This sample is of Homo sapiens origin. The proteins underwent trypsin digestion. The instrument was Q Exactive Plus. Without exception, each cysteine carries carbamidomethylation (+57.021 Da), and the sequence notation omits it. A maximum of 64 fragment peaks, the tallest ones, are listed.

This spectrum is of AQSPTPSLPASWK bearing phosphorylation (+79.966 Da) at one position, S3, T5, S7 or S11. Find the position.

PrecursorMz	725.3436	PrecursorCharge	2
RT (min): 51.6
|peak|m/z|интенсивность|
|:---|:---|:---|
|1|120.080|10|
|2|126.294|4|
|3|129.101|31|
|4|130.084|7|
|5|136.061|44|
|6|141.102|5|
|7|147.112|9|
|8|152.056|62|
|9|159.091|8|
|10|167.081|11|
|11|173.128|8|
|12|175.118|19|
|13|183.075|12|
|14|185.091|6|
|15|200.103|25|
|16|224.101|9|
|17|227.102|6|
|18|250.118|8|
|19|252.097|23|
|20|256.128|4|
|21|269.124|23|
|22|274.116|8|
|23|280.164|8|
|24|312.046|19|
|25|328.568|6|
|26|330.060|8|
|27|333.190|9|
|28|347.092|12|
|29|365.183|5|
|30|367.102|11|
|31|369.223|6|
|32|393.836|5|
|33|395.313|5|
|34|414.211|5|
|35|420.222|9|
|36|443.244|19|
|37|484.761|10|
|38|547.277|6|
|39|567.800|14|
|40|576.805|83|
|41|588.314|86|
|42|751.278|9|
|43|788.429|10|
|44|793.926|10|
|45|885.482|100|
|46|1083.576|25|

A modification at S3 accounts for b3 at 367.102 and y10 at 1083.576, whereas one at T5 does not. y8 2+ at 443.244, y8 at 885.482 and y10 at 1083.576: consistent with S3, not with S7. y5 at 588.314, y8 at 885.482 and y10 at 1083.576 can be explained by S3 but not by S11. The location is S3: AQS(ph)PTPSLPASWK.

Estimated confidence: 99%
What each peak is:
885.482 y8
588.314 y5
576.805 y11-H3PO4 2+
129.101 y1-H2O
1083.576 y10
200.103 b2
269.124 b3-H3PO4
443.244 y8 2+
183.075 b2-NH3
367.102 b3
167.081 internal-PS-H2O
788.429 y7
484.761 y9-H2O 2+
147.112 y1
333.190 y2
420.222 y3
159.091 immonium W
274.116 internal-SW
130.084 y1-NH3
185.091 internal-PS
256.128 internal-PAS